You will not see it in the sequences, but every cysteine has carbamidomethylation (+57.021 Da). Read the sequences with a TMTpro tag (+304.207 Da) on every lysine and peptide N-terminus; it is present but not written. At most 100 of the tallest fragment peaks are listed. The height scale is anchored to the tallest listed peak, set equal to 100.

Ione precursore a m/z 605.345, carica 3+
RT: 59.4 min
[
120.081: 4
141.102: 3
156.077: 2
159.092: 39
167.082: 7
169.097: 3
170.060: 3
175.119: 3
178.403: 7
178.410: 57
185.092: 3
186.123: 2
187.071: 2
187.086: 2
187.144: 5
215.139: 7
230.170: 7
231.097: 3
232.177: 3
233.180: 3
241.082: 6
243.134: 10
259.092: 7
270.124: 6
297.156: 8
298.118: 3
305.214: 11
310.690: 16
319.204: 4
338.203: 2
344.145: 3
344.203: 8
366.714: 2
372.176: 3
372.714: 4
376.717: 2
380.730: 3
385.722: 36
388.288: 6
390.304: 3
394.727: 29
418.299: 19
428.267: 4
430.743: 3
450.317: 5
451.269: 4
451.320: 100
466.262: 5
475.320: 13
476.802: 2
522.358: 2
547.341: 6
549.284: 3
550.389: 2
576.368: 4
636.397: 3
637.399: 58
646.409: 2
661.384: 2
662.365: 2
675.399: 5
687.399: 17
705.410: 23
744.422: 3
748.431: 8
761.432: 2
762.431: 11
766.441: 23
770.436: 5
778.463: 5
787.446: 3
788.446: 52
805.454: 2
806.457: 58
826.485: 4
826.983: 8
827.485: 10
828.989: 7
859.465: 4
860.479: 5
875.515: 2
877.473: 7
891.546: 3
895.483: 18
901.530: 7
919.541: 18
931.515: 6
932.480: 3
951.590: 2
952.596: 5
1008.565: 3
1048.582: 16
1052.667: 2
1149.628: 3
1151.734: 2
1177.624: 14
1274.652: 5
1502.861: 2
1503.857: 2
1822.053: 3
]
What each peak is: 159.092 -> imm(W); 187.071 -> int. GE; 187.144 -> int. TL-CO; 215.139 -> int. TL; 231.097 -> int. ET; 241.082 -> int. EE-H2O; 243.134 -> int. LE; 259.092 -> int. EE; 305.214 -> tag ion; 310.690 -> y2-NH3++; 319.204 -> y2++; 372.176 -> int. LEE; 390.304 -> a1; 418.299 -> b1; 451.320 -> y1; 475.320 -> b2; 576.368 -> a3; 637.399 -> y2; 687.399 -> b4-H2O; 705.410 -> b4; 748.431 -> y3-H2O; 766.441 -> y3; 778.463 -> a5; 788.446 -> b5-H2O; 806.457 -> b5; 877.473 -> y4-H2O; 891.546 -> a6; 895.483 -> y4; 901.530 -> b6-H2O; 919.541 -> b6; 1008.565 -> y5; 1048.582 -> b7; 1149.628 -> a8; 1177.624 -> b8
Possible sequences: {"LGETTLEEWK": "98%"}
Chemical formula: C70[13C]14H134N14[15N]4O25; Calculated monoisotopic mass: 1813.0119 Da; Intensity explained: 61%; Bonds covered: 8 of 9; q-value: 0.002; Protein: TRPM8 channel-associated factor 1 (TCAF1, Q9Y4C2); Residues: 642-651; Protein's organism: Homo sapiens; Observed mass: 1813.013 Da

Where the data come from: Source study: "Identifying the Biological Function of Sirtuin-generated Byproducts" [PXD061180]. Sample source (organism): Homo sapiens. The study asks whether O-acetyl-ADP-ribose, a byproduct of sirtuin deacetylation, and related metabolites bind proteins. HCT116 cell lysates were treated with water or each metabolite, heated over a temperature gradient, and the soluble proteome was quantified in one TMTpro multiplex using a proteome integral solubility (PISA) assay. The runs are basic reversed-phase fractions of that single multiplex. HCT116 NP-40 lysates treated 30 min with 1 mM metabolite or water, heated 48-58 °C, soluble fraction pooled, SP3 trypsin/LysC digestion, TMTpro labelling, basic RP fractionation (12 fractions), nanoLC-MS/MS on Orbitrap Fusion Lumos, HCD MS2. Sample conditions: strain: HCT116; material: cell lysate; extract: soluble fraction after 48-58 °C heat gradient; multiplexed treatments: water control, O-acetyl-ADP-ribose, ADP-ribose, nicotinamide, NAD, AMP (1 mM each). Protein cleavage by trypsin. Acquisition: HCD on Orbitrap Fusion Lumos.